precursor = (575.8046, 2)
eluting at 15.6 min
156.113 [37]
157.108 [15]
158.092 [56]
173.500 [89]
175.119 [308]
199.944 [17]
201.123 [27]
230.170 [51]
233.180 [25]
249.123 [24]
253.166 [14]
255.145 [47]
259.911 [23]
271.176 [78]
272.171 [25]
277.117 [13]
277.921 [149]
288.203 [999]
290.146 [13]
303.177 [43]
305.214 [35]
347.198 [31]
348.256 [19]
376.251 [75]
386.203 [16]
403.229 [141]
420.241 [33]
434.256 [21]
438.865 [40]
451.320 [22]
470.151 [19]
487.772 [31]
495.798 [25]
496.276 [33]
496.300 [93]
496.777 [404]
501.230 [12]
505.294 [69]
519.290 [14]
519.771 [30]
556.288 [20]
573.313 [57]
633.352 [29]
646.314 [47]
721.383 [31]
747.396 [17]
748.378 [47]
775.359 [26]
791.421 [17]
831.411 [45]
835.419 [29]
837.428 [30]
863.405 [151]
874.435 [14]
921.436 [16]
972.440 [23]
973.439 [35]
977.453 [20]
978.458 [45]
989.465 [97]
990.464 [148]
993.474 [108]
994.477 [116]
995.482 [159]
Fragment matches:
157.108,y1-H2O
158.092,y1-NH3
175.119,y1
271.176,y2-NH3
288.203,y2
305.214,cleaved tag
348.256,a1
376.251,b1
386.203,y3-NH3
403.229,y3
501.230,y4-NH3
505.294,b2
633.352,b3
646.314,y5
748.378,b4
775.359,y6
863.405,b5
Putative IDs:
- [+304.2071]-AEQDDLR	95%
Modifications: a TMTpro tag on the N-terminus
Elemental formula: C41[13C]7H80N12[15N]2O18
Precursor mass error: -0.4 ppm
Backbone bonds with an ion: 6 of 6
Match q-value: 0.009

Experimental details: Material from Rattus norvegicus was analysed. Experimental condition: material: whole brain. Proteolytic enzyme: trypsin. These are HCD spectra acquired on Orbitrap Fusion.